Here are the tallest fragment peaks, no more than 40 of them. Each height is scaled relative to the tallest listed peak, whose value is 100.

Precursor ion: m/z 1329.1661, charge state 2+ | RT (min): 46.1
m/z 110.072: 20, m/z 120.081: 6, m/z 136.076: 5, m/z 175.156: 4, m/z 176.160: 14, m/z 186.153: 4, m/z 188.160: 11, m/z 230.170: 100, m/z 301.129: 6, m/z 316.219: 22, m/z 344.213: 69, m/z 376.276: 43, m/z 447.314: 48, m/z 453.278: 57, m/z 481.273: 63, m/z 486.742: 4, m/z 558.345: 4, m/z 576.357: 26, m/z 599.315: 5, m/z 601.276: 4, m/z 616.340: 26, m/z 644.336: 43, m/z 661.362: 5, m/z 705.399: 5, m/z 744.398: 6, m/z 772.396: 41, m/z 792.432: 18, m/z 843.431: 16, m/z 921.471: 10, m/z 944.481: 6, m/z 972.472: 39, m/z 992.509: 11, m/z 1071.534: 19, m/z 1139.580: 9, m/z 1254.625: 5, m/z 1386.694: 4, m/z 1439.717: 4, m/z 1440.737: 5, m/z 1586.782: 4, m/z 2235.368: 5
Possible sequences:
1. (+229.16)-NHYQAEVFSVNFAESEEAK(+229.16), 0.99
Elemental formula: C113[13C]8H179N27[15N]2O38; Cleavages seen: 16 of 18; Measured neutral mass: 2656.318 Da; Residues whose order the peaks leave open: S9-N11
Peak annotations: cleaved tag = 230.170; b1 = 344.213; b2 = 481.273; a2 = 453.278; y2 = 447.314; y1 = 376.276; b3 = 644.336; b4 = 772.396; b6 = 972.472; y3 = 576.357; a3 = 616.340; a1 = 316.219; imm. H = 110.072; b7 = 1071.534; y5 = 792.432; b5 = 843.431; y7 = 992.509; y6 = 921.471; y8 = 1139.580; imm. F = 120.081; a4 = 744.398; a6 = 944.481; int HY = 301.129; y4 = 705.399; imm. Y = 136.076; b10-H2O = 1386.694; y12 = 1586.782; y11 = 1439.717; y3-H2O = 558.345

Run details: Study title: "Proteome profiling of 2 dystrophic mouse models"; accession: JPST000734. Species: Mus musculus. Sample details: strain: C57BL/6 background; material: tibialis anterior muscle; health: mixed: healthy and Duchenne muscular dystrophy models; time: 16 weeks of age; multiplexed genotypes: wild type, mdx, mdx52 (3 mice each); fraction: IEF fraction 57. Protein cleavage by trypsin. Fragmentation was carried out by HCD, with Q Exactive as the instrument.